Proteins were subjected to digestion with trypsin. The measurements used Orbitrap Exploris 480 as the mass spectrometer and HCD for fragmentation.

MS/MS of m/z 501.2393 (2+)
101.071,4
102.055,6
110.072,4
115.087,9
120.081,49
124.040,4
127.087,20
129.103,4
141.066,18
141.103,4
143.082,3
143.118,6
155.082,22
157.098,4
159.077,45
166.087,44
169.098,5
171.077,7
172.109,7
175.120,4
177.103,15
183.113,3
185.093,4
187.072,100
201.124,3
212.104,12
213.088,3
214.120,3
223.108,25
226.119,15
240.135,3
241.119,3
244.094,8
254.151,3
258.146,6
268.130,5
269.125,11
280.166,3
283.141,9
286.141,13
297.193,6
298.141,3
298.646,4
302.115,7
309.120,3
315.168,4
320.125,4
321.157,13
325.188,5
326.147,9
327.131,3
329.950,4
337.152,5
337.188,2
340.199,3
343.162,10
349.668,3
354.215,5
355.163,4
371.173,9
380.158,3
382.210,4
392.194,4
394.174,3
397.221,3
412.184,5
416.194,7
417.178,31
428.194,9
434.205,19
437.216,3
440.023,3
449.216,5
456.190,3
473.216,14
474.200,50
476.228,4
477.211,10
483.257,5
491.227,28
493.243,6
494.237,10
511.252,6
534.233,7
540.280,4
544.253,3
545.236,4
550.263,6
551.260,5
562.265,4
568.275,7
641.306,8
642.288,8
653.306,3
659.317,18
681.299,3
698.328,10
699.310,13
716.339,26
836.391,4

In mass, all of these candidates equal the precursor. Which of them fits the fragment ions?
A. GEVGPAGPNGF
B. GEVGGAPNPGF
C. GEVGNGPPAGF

A: GEVGPAGPNGF.

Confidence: confident
Assigned peaks:
immonium E	102.055
immonium F	120.081
int. GP-CO	127.087
int. VG-CO	129.103
int. PA-CO	141.103
int. GP	155.082
int. VG	157.098
a2	159.077
y1	166.087
int. PA	169.098
b2	187.072
int. PN	212.104
y2	223.108
int. GPA	226.119
int. VGP	254.151
a3	258.146
b3-H2O	268.130
int. GPN	269.125
int. GPAG	283.141
b3	286.141
a4	315.168
y3-NH3	320.125
int. VGPA	325.188
int. GPNG	326.147
y3	337.152
b4	343.162
y4-H2O	416.194
y4-NH3	417.178
y4	434.205
int. PAGPN	437.216
y5-NH3	474.200
a6	483.257
y5	491.227
b6-H2O	493.243
int. PAGPNG	494.237
b6	511.252
a7	540.280
y6-NH3	545.236
b7-H2O	550.263
y6	562.265
b7	568.275
y7-NH3	642.288
y7	659.317
y8-NH3	699.310
y8	716.339
b10	836.391